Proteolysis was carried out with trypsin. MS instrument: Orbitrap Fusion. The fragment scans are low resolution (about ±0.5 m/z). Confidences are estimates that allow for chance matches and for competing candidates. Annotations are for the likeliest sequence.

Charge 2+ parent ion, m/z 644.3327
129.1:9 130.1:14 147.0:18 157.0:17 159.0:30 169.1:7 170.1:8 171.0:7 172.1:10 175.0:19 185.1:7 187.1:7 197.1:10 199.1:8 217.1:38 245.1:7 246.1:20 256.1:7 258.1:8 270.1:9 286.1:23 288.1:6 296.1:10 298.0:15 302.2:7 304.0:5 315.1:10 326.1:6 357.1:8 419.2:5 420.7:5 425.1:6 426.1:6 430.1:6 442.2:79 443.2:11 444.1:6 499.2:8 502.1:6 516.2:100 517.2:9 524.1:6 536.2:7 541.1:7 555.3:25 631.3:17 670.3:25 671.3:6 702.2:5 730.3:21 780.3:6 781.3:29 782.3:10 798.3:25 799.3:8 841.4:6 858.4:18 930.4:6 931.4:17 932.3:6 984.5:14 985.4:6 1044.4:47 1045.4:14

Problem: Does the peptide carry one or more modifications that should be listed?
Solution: Nope.

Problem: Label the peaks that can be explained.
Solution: 129.1 (y1-H2O), 147.0 (y1 or a2), 157.0 (b2-H2O), 159.0 (imm W), 175.0 (b2), 246.1 (y2), 286.1 (b3-H2O), 304.0 (b3), 442.2 (y4), 443.2 (y4 13C), 555.3 (y5), 670.3 (y6), 671.3 (y6 13C), 780.3 (y7-H2O), 781.3 (y7-NH3), 782.3 (y7-NH3 13C), 798.3 (y7), 799.3 (y7 13C), 984.5 (y8), 985.4 (y8 13C)

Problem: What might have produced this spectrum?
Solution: SSEWQDLPVVK
Probability: 99%

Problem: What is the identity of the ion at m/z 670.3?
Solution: m/z 670.3 is due to y6, that is, the last 6 residues (DLPVVK), charge 1+.

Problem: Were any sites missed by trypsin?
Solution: No, none.

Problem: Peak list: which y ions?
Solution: y2, y4, y5, y6, y7 and y8.